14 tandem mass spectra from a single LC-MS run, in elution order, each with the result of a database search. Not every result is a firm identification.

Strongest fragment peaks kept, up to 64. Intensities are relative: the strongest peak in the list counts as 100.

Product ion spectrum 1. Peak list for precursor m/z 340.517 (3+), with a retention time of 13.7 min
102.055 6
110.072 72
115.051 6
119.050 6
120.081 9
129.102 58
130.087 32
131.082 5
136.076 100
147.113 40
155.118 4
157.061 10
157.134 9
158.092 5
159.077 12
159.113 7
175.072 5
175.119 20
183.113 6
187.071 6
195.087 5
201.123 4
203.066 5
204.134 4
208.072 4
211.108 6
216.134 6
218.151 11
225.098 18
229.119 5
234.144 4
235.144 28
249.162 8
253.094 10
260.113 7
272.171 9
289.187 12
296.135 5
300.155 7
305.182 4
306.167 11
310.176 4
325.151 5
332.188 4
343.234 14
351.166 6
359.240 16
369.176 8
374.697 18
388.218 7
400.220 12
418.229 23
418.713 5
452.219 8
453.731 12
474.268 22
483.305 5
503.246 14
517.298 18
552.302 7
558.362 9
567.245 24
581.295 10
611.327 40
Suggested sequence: IASHHDALR - fairly confident
Monoisotopic mass: 1018.5308 Da | Matched intensity: 27% | Backbone bonds with an ion: 6 of 8 | Order taken from the database: A2-S3, A7-L8
Marked peaks:
immonium H: 110.072
y5: 611.327
y4: 474.268
y1: 175.119
y6++: 374.697
y3: 359.240
y8++: 453.731
y5++: 306.167
a2: 157.134
internal DAL: 300.155
internal ASH: 296.135
y1-NH3: 158.092

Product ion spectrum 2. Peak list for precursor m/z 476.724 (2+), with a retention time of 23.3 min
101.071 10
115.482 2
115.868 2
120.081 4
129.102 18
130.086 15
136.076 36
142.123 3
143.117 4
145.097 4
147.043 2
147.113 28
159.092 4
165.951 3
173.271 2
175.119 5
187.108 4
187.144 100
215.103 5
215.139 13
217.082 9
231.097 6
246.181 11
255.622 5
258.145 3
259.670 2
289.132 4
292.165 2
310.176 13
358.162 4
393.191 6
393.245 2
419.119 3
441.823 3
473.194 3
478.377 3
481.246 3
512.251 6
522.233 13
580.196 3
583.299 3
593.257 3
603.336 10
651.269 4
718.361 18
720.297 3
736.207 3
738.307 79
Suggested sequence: TLSEESMR - fairly confident
Monoisotopic mass: 951.4331 Da | Matched intensity: 47% | Backbone bonds with an ion: 4 of 7 | Order taken from the database: T1-L2, S3-E4, S6-M7
Marked peaks:
a2: 187.144
y6: 738.307
b2: 215.139
y4: 522.233
internal SE: 217.082
y3: 393.191
y1: 175.119
y2-NH3: 289.132
y6-H2O: 720.297

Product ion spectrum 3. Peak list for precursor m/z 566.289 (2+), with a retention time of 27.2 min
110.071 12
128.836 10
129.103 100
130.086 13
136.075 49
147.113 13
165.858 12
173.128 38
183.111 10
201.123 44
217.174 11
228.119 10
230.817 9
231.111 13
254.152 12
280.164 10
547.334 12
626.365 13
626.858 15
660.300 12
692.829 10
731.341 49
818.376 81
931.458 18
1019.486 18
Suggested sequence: LSLSANDQQR - fairly confident
Monoisotopic mass: 1130.5680 Da | Matched intensity: 43% | Backbone bonds with an ion: 4 of 9 | Order taken from the database: L1-S2, N6-R10
Marked peaks:
y7: 818.376
y6: 731.341
b2: 201.123
a2: 173.128
y8: 931.458
y5: 660.300
b2-H2O: 183.111

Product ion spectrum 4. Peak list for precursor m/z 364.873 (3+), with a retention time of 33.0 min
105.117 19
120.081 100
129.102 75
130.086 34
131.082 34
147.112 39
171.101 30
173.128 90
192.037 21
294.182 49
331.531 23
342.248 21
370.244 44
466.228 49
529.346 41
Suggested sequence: KGAIVSAGDFK - fairly confident
Monoisotopic mass: 1091.5975 Da | Matched intensity: 61% | Backbone bonds with an ion: 4 of 10 | Order taken from the database: K1-I4, V5-A7, G8-D9
Marked peaks:
b3-H2O++: 120.081
y1-H2O: 129.102
y2: 294.182
y4: 466.228
b4: 370.244
y1: 147.112
y1-NH3: 130.086
a4: 342.248

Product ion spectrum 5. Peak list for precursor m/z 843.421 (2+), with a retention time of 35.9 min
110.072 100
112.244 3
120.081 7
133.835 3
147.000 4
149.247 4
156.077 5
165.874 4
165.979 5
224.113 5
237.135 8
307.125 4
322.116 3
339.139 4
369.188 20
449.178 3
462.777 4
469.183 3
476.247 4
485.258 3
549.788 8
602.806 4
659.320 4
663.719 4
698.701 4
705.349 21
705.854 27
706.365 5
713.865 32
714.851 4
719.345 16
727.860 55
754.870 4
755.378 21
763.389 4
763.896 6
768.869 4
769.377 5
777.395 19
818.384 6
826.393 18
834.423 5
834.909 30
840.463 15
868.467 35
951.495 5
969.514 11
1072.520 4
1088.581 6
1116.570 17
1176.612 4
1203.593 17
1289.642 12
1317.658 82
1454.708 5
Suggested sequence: unidentified

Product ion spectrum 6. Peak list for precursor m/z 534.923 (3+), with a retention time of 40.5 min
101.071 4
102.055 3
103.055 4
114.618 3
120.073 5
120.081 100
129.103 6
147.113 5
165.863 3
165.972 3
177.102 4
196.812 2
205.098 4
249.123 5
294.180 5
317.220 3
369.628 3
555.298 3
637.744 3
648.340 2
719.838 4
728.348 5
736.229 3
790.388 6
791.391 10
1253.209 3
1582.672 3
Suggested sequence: no confident match

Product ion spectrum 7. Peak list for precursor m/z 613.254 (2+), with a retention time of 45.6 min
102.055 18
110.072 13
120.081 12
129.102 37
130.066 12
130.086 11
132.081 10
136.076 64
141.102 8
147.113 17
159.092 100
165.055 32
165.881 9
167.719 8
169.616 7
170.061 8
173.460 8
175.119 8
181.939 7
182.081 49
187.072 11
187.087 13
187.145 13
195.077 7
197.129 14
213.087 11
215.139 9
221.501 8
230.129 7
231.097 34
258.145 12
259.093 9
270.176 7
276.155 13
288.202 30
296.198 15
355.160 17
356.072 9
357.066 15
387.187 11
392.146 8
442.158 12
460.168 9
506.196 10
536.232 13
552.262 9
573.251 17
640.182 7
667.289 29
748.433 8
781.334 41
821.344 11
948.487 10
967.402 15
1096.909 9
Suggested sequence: EEWNDFEEK - confident
Monoisotopic mass: 1224.4935 Da | Matched intensity: 41% | Backbone bonds with an ion: 6 of 8 | Order taken from the database: F6-E7
Marked peaks:
immonium W: 159.092
y6: 781.334
y1-H2O: 129.102
a2: 231.097
y5: 667.289
a1: 102.055
y1: 147.113
y7: 967.402
y2: 276.155
immonium F: 120.081
y2-H2O: 258.145
y3-H2O: 387.187
y1-NH3: 130.086
y4: 552.262
b2: 259.093
internal DFE: 392.146

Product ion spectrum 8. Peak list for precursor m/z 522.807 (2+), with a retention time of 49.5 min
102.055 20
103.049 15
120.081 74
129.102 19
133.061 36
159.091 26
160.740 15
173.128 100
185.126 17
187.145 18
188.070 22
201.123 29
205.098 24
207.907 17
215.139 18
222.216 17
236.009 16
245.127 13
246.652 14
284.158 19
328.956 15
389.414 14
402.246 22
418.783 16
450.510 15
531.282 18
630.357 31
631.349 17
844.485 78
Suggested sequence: TVTLVEIGGR - fairly confident
Monoisotopic mass: 1043.5975 Da | Matched intensity: 42% | Backbone bonds with an ion: 4 of 9 | Order taken from the database: T1-V2, T3-L4, I7-R10
Marked peaks:
a2: 173.128
y8: 844.485
y6: 630.357
b2: 201.123
y4: 402.246
immonium E: 102.055
b3-H2O: 284.158
y5: 531.282

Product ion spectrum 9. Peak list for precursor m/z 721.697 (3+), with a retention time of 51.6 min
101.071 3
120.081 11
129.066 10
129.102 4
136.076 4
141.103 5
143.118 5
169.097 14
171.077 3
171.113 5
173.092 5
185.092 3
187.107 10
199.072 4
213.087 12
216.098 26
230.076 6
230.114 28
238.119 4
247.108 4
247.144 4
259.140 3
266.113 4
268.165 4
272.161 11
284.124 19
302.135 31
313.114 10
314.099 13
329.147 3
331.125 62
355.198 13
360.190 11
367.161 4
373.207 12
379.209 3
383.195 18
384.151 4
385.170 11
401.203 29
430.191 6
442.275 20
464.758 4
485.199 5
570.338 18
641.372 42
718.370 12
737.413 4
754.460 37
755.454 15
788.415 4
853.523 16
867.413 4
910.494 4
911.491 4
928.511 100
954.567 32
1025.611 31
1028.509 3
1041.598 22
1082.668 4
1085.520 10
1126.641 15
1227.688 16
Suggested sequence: unidentified

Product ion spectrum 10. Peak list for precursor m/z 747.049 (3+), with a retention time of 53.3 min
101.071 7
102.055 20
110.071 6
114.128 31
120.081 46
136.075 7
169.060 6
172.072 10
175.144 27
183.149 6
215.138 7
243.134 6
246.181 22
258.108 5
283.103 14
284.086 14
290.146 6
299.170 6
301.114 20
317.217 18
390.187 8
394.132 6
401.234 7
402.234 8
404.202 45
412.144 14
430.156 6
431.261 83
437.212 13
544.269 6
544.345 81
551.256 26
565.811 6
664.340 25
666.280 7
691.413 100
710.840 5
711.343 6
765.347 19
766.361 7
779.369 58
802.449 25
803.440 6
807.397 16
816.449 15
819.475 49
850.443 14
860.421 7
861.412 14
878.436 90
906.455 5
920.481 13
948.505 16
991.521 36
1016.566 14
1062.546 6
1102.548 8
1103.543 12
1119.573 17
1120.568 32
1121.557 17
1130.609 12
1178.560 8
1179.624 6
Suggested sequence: no reliable match

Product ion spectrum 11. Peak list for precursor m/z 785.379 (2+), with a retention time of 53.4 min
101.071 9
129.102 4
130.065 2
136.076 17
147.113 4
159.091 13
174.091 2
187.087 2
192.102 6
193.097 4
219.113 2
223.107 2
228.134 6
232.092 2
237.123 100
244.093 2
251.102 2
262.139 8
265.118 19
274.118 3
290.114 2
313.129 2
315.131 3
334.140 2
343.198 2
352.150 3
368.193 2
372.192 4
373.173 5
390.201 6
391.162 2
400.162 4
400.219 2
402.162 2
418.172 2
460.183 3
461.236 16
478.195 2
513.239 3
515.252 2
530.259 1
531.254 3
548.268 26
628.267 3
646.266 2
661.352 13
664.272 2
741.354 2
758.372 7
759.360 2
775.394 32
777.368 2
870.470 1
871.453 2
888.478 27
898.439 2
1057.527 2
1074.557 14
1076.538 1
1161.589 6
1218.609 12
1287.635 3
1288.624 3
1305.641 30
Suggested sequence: not identified

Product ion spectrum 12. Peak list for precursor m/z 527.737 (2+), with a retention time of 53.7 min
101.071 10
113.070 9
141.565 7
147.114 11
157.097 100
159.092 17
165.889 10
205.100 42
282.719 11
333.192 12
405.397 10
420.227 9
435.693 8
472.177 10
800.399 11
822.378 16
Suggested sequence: TMDWTSWK - fairly confident
Monoisotopic mass: 1053.4590 Da | Matched intensity: 37% | Backbone bonds with an ion: 4 of 7 | Order taken from the database: T1-M2, D3-T5
Marked peaks:
a2: 205.100
immonium W: 159.092
y6: 822.378
y2: 333.192
y1: 147.114
y3: 420.227

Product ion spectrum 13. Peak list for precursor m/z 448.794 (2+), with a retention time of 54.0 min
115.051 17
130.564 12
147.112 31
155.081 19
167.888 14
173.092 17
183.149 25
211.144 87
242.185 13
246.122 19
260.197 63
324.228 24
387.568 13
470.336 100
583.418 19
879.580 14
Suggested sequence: EAIIPLIK - fairly confident
Monoisotopic mass: 895.5743 Da | Matched intensity: 78% | Backbone bonds with an ion: 4 of 7 | Order taken from the database: E1-I3, P5-L6
Marked peaks:
y4: 470.336
internal IP: 211.144
y2: 260.197
y1: 147.112
internal IP-CO: 183.149
internal IIP: 324.228
y5: 583.418
a2: 173.092
y2-H2O: 242.185

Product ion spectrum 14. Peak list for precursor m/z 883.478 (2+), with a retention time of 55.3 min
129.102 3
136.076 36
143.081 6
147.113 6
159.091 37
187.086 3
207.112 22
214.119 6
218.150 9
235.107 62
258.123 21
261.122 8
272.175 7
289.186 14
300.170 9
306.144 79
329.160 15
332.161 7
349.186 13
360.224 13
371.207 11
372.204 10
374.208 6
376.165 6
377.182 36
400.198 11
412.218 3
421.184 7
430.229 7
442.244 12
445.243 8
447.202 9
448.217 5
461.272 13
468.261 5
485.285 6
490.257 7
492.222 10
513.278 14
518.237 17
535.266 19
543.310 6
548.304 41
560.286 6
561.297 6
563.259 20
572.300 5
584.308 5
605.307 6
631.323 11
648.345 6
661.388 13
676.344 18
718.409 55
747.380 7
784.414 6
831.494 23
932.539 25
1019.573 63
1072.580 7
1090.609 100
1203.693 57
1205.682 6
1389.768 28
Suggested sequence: unknown

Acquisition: Biological source: Bacillus amyloliquefaciens. Sample conditions: strain: Ba168 (CGMCC 6462); material: culture supernatant proteins; medium: inorganic nitrogen medium (glucose, ammonium sulfate); time: 72 h; extract: ammonium sulfate precipitate, tryptic digest. Cleaved with trypsin. Spectra were acquired on Q Exactive.